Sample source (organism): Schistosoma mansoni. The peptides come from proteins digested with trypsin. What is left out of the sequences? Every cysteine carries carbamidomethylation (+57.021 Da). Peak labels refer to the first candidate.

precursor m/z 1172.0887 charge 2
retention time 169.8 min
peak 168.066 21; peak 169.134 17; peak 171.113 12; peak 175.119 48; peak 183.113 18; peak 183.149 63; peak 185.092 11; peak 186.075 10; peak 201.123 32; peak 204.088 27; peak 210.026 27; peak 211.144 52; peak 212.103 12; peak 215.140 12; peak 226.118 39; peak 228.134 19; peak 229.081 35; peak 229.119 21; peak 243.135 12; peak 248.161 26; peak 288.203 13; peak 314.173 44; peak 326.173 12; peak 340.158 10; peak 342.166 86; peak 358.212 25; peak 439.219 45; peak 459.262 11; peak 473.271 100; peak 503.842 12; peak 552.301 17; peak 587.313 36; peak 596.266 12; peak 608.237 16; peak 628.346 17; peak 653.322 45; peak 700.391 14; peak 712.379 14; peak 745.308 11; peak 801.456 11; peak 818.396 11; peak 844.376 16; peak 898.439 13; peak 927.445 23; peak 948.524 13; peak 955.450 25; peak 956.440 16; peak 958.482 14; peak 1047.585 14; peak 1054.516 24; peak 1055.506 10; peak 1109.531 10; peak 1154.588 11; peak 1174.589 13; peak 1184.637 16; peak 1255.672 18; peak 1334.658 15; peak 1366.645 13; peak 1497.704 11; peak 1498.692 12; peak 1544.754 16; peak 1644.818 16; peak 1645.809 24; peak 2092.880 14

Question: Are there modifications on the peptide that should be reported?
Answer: Yes, specifically acetylation on the N-terminus.

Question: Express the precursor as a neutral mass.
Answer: Multiplying (m/z − 1.00728) by 2 gives a neutral mass of 2342.163 Da.

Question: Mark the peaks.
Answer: 248.161: y2, 473.271: y4, 587.313: y5, 700.391: y6, 801.456: y7, 948.524: y8, 1047.585: y9, 1184.637: y10, 1255.672: y11, 628.346: y11^2, 1644.818: y14, 229.081: b2, 342.166: b3, 439.219: b4, 552.301: b5, 358.212: y3-H2O, 927.445: b16-NH3^2, 314.173: a3, 459.262: internal PIFT, 1645.809: y14+i

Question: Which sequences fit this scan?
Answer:
- [Acetyl]-GELPIFTCQAHVFTINPQTK | near certain

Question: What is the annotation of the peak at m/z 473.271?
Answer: The identity of the m/z 473.271 peak is y4: the last 4 residues (PQTK), charge 1+.

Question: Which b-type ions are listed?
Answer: b2, b3, b4 and b5.

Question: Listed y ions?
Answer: y2, y4, y5, y6, y7, y8, y9, y10, y11 and y14.